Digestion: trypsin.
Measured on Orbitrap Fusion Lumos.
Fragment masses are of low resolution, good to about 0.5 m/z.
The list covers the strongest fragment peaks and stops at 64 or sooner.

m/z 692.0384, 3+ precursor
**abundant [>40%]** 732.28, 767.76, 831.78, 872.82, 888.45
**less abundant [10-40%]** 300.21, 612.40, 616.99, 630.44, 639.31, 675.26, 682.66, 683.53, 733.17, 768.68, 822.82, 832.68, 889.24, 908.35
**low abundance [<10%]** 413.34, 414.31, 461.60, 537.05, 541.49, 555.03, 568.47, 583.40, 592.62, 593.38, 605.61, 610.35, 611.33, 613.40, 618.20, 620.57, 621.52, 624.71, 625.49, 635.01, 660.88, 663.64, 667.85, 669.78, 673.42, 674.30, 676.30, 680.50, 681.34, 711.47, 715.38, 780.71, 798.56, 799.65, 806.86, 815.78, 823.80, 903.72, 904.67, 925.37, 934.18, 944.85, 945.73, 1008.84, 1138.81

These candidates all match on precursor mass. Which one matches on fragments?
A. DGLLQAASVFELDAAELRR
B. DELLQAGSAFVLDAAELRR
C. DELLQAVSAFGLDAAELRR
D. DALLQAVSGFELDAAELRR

Candidate D. Matched b and y ion counts: 4 for A, 3 for B, 1 for C and 16 for D.

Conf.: confident
Assigned peaks: 300.21 is b(3); 413.34 is b(4); 414.31 is b(4) isotope; 537.05 is y(9) 2+; 541.49 is b(5); 592.62 is y(16) 3+; 610.35 is y(10) 2+; 612.40 is b(6); 613.40 is b(6) isotope; 639.31 is y(11) 2+; 680.50 is b(13) 2+; 682.66 is y(12) 2+; 711.47 is b(7); 715.38 is y(6); 732.28 is y(13) 2+; 767.76 is y(14) 2+; 798.56 is b(8); 799.65 is b(8) isotope; 822.82 is y(15)-H2O 2+ or y(15)-NH3 2+; 831.78 is y(15) 2+; 872.82 is b(17) 2+; 888.45 is y(16) 2+